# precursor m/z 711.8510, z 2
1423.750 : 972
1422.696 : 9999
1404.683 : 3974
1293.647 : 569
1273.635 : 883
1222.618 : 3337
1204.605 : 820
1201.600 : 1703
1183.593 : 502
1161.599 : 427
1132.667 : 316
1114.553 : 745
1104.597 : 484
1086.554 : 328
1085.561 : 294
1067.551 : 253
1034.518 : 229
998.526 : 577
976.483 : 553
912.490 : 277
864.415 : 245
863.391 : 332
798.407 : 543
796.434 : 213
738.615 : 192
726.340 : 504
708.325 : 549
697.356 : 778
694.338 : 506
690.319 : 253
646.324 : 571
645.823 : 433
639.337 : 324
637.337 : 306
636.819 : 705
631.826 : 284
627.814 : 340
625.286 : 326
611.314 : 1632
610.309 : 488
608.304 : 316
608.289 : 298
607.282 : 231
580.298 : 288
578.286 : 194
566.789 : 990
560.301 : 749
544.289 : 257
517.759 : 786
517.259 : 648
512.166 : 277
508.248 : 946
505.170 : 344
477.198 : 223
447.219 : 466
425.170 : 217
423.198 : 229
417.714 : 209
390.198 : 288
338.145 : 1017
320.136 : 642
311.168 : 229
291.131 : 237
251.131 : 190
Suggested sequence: EAHSSLTHLGVSAN
Confidence: 99%
PTMs: none | Chemical formula: C59H95N19O22 | Calculated mass: 1421.6899 Da | Precursor error: -1.7 ppm | Matched intensity: 67% | Backbone bonds with an ion: 12 of 13 | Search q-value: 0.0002 | Organism: Caulobacter vibrioides | Observed mass: 1421.687 Da | Peptide ends: one end was not made by the enzyme | Stretches of unproven order: S5-L6
Interpreted peaks:
1423.750 : 972 [unassigned]
1422.696 : 9999 [precursor]
1404.683 : 3974 [unassigned]
1293.647 : 569 [y_13]
1273.635 : 883 [unassigned]
1222.618 : 3337 [y_12]
1204.605 : 820 [y_12-H2O]
1201.600 : 1703 [b_12-H2O]
1183.593 : 502 [unassigned]
1161.599 : 427 [unassigned]
1132.667 : 316 [unassigned]
1114.553 : 745 [b_11-H2O]
1104.597 : 484 [unassigned]
1086.554 : 328 [unassigned]
1085.561 : 294 [y_11]
1067.551 : 253 [y_11-H2O]
1034.518 : 229 [unassigned]
998.526 : 577 [y_10]
976.483 : 553 [b_9]
912.490 : 277 [unassigned]
864.415 : 245 [unassigned]
863.391 : 332 [b_8]
798.407 : 543 [y_8]
796.434 : 213 [unassigned]
738.615 : 192 [unassigned]
726.340 : 504 [b_7]
708.325 : 549 [b_7-H2O]
697.356 : 778 [y_7]
694.338 : 506 [unassigned]
690.319 : 253 [unassigned]
646.324 : 571 [b_13²⁺ M+1]
645.823 : 433 [b_13²⁺]
639.337 : 324 [unassigned]
637.337 : 306 [unassigned]
636.819 : 705 [b_13-H2O²⁺]
631.826 : 284 [unassigned]
627.814 : 340 [unassigned]
625.286 : 326 [b_6]
611.314 : 1632 [unassigned]
610.309 : 488 [b_12²⁺]
608.304 : 316 [unassigned]
608.289 : 298 [unassigned]
607.282 : 231 [b_6-H2O]
580.298 : 288 [unassigned]
578.286 : 194 [unassigned]
566.789 : 990 [b_11²⁺]
560.301 : 749 [y_6]
544.289 : 257 [unassigned]
517.759 : 786 [b_10²⁺ M+1]
517.259 : 648 [b_10²⁺]
512.166 : 277 [unassigned]
508.248 : 946 [b_10-H2O²⁺]
505.170 : 344 [unassigned]
477.198 : 223 [unassigned]
447.219 : 466 [y_5]
425.170 : 217 [b_4]
423.198 : 229 [b_8-H2O²⁺]
417.714 : 209 [unassigned]
390.198 : 288 [y_4]
338.145 : 1017 [b_3]
320.136 : 642 [b_3-H2O]
311.168 : 229 [unassigned]
291.131 : 237 [y_3]
251.131 : 190 [unassigned]

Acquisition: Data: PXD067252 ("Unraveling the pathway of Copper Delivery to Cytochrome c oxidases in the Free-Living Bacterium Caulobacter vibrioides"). Material from Caulobacter vibrioides NA1000 was analysed. Conditions of this sample: strain: NA1000; material: whole cells. Proteins were proteolysed with trypsin. Spectra were acquired on timsTOF Pro.